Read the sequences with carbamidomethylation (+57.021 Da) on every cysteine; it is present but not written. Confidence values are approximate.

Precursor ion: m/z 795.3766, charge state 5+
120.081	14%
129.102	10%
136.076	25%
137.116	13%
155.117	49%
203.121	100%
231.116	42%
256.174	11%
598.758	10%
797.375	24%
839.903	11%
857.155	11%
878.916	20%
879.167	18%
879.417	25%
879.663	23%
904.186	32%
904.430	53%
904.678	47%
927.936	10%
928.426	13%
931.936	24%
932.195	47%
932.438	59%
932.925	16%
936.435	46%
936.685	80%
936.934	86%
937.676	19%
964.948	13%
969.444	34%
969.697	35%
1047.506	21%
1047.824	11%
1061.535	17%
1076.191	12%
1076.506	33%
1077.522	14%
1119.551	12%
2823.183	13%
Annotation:
839.903	y14 2+
904.430	y15 2+
1061.535	y18 2+
231.116	b2
129.102	y1-H2O
203.121	a2
Match: VMETSAQSSGDHQEQHVSVQEM(ox)QELKETLNQAETK
Conf.: tentative
Also possible: nothing close
Measured neutral mass: 3971.847 Da

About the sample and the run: Material from Homo sapiens was analysed. Recorded for this sample: material: prostate tissue (FFPE radical prostatectomy); extract: whole cell protein extract, SAX fractionated; method: Super-SILAC spike-in reference, Q Exactive. The proteins had been digested by trypsin. The fragmentation method was HCD.